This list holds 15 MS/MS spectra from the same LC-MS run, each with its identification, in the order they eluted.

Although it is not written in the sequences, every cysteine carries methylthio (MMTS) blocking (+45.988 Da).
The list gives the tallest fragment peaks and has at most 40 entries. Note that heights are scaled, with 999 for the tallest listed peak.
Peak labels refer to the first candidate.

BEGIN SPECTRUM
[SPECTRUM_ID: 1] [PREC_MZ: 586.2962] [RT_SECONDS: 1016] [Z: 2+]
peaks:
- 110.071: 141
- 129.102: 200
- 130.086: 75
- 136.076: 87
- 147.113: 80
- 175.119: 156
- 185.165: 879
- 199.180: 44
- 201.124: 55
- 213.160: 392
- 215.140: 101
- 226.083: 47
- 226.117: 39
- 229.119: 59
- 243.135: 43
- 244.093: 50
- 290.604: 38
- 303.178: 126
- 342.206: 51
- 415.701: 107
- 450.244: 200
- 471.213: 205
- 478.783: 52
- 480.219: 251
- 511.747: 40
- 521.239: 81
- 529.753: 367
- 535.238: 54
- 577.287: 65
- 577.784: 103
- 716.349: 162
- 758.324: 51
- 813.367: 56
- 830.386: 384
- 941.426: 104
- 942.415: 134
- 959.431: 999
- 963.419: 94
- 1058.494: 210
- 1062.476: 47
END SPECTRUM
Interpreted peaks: {"y1 +R": 175.119, "y2 +Q": 303.178, "y3 +F": 450.244, "y5 +EH": 716.349, "y6 +N": 830.386, "y6^2+": 415.701, "y7 +E": 959.431, "y7^2+": 480.219, "y8 +V": 1058.494, "y8^2+": 529.753, "b2 +IV": 213.160, "b3 +E": 342.206, "y6-NH3": 813.367, "y7-H2O": 941.426, "y7-NH3": 942.415, "y7-H2O^2+": 471.213, "y8-NH3^2+": 521.239, "a2": 185.165, "parent-H2O^2+": 577.287, "parent-NH3^2+": 577.784, "int VE-CO": 201.124, "int EN-H2O": 226.083, "int VE": 229.119, "int EN": 244.093, "imm. H": 110.071}
Top candidate: IVENEHFQR (prob. 0.99)
Modified residues: none | Molecular formula: C51H78N16O16 | Calculated monoisotopic mass: 1170.5782 Da | Mass error: -0.3 ppm | Observed mass: 1170.578 Da

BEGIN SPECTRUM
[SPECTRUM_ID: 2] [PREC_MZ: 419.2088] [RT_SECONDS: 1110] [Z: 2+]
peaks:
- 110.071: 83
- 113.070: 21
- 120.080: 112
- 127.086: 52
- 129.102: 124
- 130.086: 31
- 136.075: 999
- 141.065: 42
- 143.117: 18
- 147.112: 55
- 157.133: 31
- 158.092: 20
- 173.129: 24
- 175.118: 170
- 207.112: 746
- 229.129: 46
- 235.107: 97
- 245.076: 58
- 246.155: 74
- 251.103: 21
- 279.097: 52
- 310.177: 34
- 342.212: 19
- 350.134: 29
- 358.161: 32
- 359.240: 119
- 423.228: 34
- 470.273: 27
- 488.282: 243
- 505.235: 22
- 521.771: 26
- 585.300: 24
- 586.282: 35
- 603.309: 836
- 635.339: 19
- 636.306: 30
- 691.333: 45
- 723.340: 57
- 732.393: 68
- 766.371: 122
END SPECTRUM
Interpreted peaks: {"y1 +R": 175.118, "y2 +A": 246.155, "y3 +I": 359.240, "y4 +E": 488.282, "y5 +D": 603.309, "y6 +Y": 766.371, "b2 +AY": 235.107, "b3 +D": 350.134, "y1-NH3": 158.092, "y2-NH3": 229.129, "y3-NH3": 342.212, "y4-H2O": 470.273, "y5-H2O": 585.300, "y5-NH3": 586.282, "a2": 207.112, "int DE": 245.076, "int YD-CO": 251.103, "int YD": 279.097, "int DEI": 358.161, "imm. Y": 136.075}
Top candidate: AYDEIAR (prob. 0.99)
Modified residues: none | Molecular formula: C36H56N10O13 | Calculated monoisotopic mass: 836.4028 Da | Mass error: +0.3 ppm | Observed mass: 836.403 Da

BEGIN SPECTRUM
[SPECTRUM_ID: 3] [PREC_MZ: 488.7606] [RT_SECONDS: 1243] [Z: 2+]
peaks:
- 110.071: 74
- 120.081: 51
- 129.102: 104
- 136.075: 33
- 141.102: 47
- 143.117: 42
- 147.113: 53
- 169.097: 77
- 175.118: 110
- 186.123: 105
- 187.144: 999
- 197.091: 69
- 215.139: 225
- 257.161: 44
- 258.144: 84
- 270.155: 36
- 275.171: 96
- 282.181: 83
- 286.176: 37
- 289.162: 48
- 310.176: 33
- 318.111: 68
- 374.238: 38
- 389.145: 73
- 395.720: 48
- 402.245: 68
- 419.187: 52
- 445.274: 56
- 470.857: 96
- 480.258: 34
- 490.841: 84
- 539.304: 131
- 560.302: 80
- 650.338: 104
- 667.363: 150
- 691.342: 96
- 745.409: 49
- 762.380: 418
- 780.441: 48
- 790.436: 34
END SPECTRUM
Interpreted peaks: {"y1 +K": 147.113, "y2 +Q": 275.171, "y3 +V": 374.238, "y4 +A": 445.274, "y5 +D": 560.302, "y6 +M": 691.342, "y7 +A": 762.380, "b2 +TL": 215.139, "b3 +A": 286.176, "y1-H2O": 129.102, "y2-H2O": 257.161, "y2-NH3": 258.144, "a2": 187.144, "int AMD": 318.111, "int AMDA": 389.145}
Top candidate: TLAMDAVQK (prob. 0.99)
Modified residues: none | Molecular formula: C41H73N11O14S | Calculated monoisotopic mass: 975.5059 Da | Mass error: +0.7 ppm | Observed mass: 975.507 Da

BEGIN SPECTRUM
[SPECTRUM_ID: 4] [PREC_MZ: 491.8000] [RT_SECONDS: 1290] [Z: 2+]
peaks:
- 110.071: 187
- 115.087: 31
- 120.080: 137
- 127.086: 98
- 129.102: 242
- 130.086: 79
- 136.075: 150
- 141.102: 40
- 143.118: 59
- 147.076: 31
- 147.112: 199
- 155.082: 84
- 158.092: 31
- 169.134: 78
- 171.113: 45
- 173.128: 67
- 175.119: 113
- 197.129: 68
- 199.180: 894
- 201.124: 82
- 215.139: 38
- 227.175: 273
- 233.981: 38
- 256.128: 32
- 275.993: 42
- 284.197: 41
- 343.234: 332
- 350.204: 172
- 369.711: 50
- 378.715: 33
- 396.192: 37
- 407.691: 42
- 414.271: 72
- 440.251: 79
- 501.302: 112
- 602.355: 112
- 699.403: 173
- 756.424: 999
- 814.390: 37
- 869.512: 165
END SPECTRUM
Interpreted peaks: {"y1 +K": 147.112, "y3 +PV": 343.234, "y4 +A": 414.271, "y5 +S": 501.302, "y6 +T": 602.355, "y7 +P": 699.403, "y7^2+": 350.204, "y8 +G": 756.424, "y8^2+": 378.715, "y9 +L": 869.512, "b2 +LL": 227.175, "b3 +G": 284.197, "y1-H2O": 129.102, "y1-NH3": 130.086, "y8-H2O^2+": 369.711, "a2": 199.180, "int GP-CO": 127.086, "int LG-CO": 143.118, "int GP": 155.082, "int PV-CO": 169.134, "int LG": 171.113, "int PV": 197.129, "int GPT": 256.128}
Top candidate: LLGPTSAPVK (prob. 0.99)
Modified residues: none | Molecular formula: C45H79N11O13 | Calculated monoisotopic mass: 981.5859 Da | Mass error: -0.4 ppm | Observed mass: 981.585 Da

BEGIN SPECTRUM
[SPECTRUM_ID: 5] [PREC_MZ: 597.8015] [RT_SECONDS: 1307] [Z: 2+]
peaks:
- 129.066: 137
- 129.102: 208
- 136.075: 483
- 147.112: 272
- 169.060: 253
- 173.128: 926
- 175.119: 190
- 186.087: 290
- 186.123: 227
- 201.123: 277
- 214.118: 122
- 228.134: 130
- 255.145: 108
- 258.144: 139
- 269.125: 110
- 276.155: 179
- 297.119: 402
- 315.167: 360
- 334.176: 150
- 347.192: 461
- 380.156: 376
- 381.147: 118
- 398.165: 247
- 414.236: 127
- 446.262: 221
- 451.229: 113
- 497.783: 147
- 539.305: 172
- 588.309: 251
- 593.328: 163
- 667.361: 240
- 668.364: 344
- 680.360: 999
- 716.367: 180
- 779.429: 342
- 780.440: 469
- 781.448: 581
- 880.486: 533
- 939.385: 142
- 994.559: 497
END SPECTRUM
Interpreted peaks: {"y1 +K": 147.112, "y2 +E": 276.155, "y3 +A": 347.192, "y4 +V": 446.262, "y5 +F": 593.328, "y6 +S": 680.360, "y7 +V": 779.429, "y1-H2O": 129.102, "y2-H2O": 258.144, "b2-H2O": 169.060, "b3-H2O": 297.119, "b4-H2O": 398.165, "int VSF": 334.176}
Top candidate: EGQTVSFVAEK (prob. 0.99)
Modified residues: none | Molecular formula: C52H83N13O19 | Calculated monoisotopic mass: 1193.5928 Da | Mass error: -3.7 ppm | Observed mass: 1193.588 Da
Apparently also in the isolation window: SINVIQHINR [z=2] - y1 175.119, b2 201.123, b3 315.167, b4 414.236, y4 539.305, y5 667.361

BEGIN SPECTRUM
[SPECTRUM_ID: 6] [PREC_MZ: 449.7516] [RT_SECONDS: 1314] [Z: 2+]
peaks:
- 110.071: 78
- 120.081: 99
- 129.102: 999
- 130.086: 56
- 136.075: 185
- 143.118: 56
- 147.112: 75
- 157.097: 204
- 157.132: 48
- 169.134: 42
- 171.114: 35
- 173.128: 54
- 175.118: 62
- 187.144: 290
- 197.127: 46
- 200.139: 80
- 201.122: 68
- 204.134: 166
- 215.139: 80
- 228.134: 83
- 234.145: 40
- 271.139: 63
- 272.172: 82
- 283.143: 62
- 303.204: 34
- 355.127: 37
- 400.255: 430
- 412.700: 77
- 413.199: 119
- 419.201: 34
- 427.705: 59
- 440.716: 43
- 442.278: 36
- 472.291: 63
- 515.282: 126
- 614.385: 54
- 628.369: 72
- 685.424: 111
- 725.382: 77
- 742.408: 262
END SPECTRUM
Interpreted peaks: {"y1 +K": 147.112, "y2 +G": 204.134, "y3 +V": 303.204, "y4 +P": 400.255, "y5 +D": 515.282, "y6 +L": 628.369, "y7 +N": 742.408, "b2 +GV": 157.097, "b3 +N": 271.139, "y1-NH3": 130.086, "y7-NH3": 725.382, "a2": 129.102, "int PV-CO": 169.134, "int PV": 197.127, "int NL-CO": 200.139, "int NL": 228.134}
Top candidate: GVNLDPVGK (prob. 0.99)
Modified residues: none | Molecular formula: C39H67N11O13 | Calculated monoisotopic mass: 897.4920 Da | Mass error: -3.7 ppm | Observed mass: 897.489 Da

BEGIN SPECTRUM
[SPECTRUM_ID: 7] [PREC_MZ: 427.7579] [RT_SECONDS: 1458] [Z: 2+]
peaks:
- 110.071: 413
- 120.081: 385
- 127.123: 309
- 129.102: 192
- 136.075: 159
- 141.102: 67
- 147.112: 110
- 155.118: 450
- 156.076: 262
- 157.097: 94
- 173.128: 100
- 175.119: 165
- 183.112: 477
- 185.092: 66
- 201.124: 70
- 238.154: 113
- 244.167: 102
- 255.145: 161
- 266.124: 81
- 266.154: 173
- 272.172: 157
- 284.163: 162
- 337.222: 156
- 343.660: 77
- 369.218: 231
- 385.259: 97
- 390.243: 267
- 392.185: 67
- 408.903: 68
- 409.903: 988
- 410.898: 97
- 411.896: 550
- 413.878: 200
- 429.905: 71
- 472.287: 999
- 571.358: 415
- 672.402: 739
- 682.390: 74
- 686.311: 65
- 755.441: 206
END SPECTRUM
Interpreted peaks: {"y1 +R": 175.119, "y2 +P": 272.172, "y3 +L": 385.259, "y7": 755.441, "y2-NH3": 255.145, "y7-H2O^2+": 369.218}
Top candidate: VIDAALPR (prob. 0.90)
Modified residues: none | Molecular formula: C38H67N11O11 | Calculated monoisotopic mass: 853.5022 Da | Mass error: -1.1 ppm | Observed mass: 853.501 Da

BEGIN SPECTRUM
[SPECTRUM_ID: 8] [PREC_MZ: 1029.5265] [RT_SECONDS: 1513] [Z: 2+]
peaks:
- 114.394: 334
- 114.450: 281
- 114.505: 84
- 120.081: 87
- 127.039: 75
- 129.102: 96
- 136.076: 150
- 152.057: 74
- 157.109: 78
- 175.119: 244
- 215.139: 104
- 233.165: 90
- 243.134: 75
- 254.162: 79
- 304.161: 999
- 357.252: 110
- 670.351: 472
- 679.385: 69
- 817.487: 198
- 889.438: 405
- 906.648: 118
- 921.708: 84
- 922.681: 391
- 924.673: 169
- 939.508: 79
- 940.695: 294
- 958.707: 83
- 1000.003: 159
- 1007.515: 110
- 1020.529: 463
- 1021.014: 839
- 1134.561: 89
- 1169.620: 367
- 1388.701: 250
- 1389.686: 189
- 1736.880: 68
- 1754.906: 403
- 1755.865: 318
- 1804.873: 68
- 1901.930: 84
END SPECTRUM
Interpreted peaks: {"y1 +R": 175.119, "y2 +E": 304.161, "y8": 889.438, "y13": 1388.701, "y18": 1901.930, "b2 +RP": 254.162, "b6": 670.351, "b11": 1169.620, "b17": 1754.906, "y1-H2O": 157.109, "b17-H2O": 1736.880, "parent-H2O^2+": 1020.529, "parent-NH3^2+": 1021.014}
Top candidate: RPVTTDLLASDSGVNIDER (prob. 0.90)
Modified residues: none | Molecular formula: C85H144N26O33 | Calculated monoisotopic mass: 2057.0389 Da | Mass error: -0.2 ppm | Observed mass: 2057.038 Da

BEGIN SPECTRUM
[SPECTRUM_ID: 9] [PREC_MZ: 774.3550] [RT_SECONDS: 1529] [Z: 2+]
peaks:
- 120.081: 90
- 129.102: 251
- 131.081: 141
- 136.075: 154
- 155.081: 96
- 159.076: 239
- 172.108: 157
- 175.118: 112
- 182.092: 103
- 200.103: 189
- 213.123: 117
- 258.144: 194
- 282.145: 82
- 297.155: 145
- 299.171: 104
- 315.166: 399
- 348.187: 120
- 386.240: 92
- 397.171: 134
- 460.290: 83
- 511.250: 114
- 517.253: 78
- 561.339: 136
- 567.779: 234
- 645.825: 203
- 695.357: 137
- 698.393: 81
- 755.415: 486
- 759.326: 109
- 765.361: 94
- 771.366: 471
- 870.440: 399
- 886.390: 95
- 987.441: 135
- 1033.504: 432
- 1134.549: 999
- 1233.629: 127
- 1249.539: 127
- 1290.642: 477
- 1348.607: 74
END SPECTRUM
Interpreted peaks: {"y3 +SNK": 348.187, "y4 +Y": 511.250, "y6 +PY": 771.366, "y7 +D": 886.390, "y8 +T": 987.441, "y10 +DF": 1249.539, "y11 +V": 1348.607, "b2 +QA": 200.103, "b3 +V": 299.171, "y1-H2O": 129.102, "b2-H2O": 182.092, "b3-NH3": 282.145, "b4-NH3": 397.171, "b7-H2O": 759.326, "a2": 172.108, "imm. F": 120.081, "imm. Y": 136.075}
Top candidate: QAVDFTDPYYSNK (prob. 0.99)
Modified residues: none | Molecular formula: C70H98N16O24 | Calculated monoisotopic mass: 1546.6940 Da | Mass error: +0.9 ppm | Observed mass: 1546.695 Da

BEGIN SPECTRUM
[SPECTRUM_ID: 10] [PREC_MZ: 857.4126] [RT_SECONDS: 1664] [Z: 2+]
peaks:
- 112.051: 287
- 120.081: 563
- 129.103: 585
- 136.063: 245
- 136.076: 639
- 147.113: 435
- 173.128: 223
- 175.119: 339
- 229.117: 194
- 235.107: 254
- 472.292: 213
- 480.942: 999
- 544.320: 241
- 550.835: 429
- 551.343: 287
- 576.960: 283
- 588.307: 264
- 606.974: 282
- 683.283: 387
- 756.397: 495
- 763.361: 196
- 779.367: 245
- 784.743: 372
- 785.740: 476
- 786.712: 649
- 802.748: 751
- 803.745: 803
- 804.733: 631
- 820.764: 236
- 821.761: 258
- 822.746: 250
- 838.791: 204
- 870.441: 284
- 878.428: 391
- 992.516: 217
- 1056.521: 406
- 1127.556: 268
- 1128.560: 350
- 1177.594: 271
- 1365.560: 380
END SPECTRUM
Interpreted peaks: {"y1 +R": 175.119, "y5": 544.320, "y7 +PD": 756.397, "y8 +N": 870.441, "y9 +W": 1056.521, "y10 +A": 1127.556, "a2": 173.128, "y10 isotope": 1128.560}
Top candidate: SLDAAEAWNPDGIAQR (prob. 0.90)
Modified residues: none | Molecular formula: C73H112N22O26 | Calculated monoisotopic mass: 1712.8118 Da | Mass error: -0.7 ppm | Observed mass: 1712.811 Da

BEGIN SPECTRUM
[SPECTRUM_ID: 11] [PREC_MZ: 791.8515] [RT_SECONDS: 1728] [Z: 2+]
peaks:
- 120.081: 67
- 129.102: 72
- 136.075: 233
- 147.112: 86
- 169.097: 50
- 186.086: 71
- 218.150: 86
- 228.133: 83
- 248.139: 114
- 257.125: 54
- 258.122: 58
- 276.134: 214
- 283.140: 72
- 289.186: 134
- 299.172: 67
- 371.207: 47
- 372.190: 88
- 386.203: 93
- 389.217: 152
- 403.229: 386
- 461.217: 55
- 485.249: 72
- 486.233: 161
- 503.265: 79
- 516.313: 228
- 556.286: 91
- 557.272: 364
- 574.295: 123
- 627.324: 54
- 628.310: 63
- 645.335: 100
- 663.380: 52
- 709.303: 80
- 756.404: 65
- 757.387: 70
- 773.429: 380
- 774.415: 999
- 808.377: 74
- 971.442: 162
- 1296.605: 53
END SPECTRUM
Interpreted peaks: {"y6": 709.303, "y7 +V": 808.377, "y8 +Y": 971.442, "y8^2+": 486.233, "y11 +PDI": 1296.605, "imm. Y": 136.075}
Top candidate: DGNPDIYVMNMASR (prob. 0.90)
Modified residues: none | Molecular formula: C65H103N19O23S2 | Calculated monoisotopic mass: 1581.6916 Da | Mass error: -2.0 ppm | Observed mass: 1581.688 Da

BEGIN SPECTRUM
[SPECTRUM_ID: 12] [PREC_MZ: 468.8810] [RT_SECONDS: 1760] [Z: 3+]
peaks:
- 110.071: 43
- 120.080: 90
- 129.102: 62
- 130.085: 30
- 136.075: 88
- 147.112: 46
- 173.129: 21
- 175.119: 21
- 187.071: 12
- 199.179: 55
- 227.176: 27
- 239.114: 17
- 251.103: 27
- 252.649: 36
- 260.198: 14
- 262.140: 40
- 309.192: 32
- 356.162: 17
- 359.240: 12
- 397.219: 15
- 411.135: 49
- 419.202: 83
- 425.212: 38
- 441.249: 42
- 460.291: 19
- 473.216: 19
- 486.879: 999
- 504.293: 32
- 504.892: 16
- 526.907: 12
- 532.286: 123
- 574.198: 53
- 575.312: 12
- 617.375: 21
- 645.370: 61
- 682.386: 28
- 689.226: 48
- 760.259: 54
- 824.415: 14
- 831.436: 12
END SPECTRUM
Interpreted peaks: {"y1 +K": 147.112, "y2 +D": 262.140, "y3 +C": 411.135, "y4 +Y": 574.198, "y5 +D": 689.226, "y6 +A": 760.259, "b3 +FRD": 419.202, "b4 +I": 532.286, "b5 +L": 645.370, "b7 +AD": 831.436, "y1-H2O": 129.102, "y1-NH3": 130.085, "a4": 504.293, "a5": 617.375, "imm. F": 120.080, "imm. Y": 136.075}
Top candidate: FRDILADYCDK (prob. 0.99)
Modified residues: only the fixed ones | Molecular formula: C61H93N15O19S2 | Calculated monoisotopic mass: 1403.6214 Da | Mass error: -0.1 ppm | Observed mass: 1403.621 Da

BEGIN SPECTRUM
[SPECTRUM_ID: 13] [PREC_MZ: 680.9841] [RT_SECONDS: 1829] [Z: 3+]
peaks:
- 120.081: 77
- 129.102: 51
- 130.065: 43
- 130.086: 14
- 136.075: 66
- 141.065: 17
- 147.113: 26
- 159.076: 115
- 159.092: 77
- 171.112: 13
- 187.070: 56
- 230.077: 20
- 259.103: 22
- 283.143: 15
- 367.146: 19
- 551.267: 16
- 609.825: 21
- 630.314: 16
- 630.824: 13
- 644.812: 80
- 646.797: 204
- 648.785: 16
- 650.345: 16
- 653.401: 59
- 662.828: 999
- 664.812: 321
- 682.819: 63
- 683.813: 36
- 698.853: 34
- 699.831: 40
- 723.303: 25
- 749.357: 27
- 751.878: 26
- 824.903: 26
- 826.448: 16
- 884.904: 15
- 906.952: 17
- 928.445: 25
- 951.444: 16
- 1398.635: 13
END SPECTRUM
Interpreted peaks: {"y1 +K": 147.113, "y3 +CA": 367.146, "y5 +AL": 551.267, "y13": 1398.635, "y14^2+ +V": 749.357, "b2 +DA": 187.070, "y1-H2O": 129.102, "y1-NH3": 130.086, "a2": 159.076, "imm. F": 120.081}
Top candidate: DASGNVVGFDKDIGDALCAK (prob. 0.90)
Modified residues: only the fixed ones | Molecular formula: C85H137N23O31S2 | Calculated monoisotopic mass: 2039.9292 Da | Mass error: +0.6 ppm | Observed mass: 2039.930 Da

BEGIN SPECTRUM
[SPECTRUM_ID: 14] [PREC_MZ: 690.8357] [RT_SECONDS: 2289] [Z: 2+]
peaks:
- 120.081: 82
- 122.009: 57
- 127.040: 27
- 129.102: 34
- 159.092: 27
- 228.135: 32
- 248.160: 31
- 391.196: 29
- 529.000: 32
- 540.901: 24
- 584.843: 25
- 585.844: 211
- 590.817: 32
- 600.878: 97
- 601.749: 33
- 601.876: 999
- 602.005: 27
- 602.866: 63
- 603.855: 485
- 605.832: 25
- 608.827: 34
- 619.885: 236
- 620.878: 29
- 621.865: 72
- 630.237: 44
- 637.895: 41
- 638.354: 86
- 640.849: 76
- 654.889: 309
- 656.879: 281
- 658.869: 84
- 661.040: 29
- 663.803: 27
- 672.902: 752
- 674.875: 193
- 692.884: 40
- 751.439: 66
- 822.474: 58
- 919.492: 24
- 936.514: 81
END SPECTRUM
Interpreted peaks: {"y2 +TK": 248.160, "y5 +NYL": 638.354, "y6 +I": 751.439, "y7 +A": 822.474, "y8 +N": 936.514, "b6": 630.237, "y1-H2O": 129.102, "y8-NH3": 919.492}
Top candidate: [-17.0265]-QACLNAINYLTK (prob. 0.90)
Modified residues: cyclisation to pyroglutamate on the N-terminus | Molecular formula: C60H97N15O18S2 | Calculated monoisotopic mass: 1379.6577 Da | Mass error: -0.6 ppm | Observed mass: 1379.657 Da

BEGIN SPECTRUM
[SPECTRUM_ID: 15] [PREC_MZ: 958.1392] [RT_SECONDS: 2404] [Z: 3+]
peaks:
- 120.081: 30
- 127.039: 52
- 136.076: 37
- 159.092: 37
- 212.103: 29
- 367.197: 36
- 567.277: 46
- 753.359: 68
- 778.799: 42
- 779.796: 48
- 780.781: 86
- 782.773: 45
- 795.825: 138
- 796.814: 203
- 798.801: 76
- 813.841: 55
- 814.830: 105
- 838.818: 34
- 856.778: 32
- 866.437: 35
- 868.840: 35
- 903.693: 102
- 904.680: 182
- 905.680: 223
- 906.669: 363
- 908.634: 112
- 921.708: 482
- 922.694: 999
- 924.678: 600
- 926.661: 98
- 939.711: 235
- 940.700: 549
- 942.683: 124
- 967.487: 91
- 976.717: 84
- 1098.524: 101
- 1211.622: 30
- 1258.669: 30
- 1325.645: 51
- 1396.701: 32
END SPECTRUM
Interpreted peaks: {"y3 +GYK": 367.197, "y5 +AE": 567.277, "y6 +W": 753.359, "y7 +L": 866.437, "y8 +T": 967.487, "y9 +M": 1098.524, "y10 +L": 1211.622, "y11 +N": 1325.645, "y12 +A": 1396.701, "imm. Y": 136.076, "imm. W": 159.092}
Top candidate: TTGVSGNLSSVGSDTLANLMTLWAEGYK (prob. 0.90)
Modified residues: none | Molecular formula: C124H198N32O44S | Calculated monoisotopic mass: 2871.3960 Da | Mass error: -0.1 ppm | Observed mass: 2871.396 Da

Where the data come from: The digest was prepared with trypsin. Data were collected with HCD fragmentation on Orbitrap Exploris 480.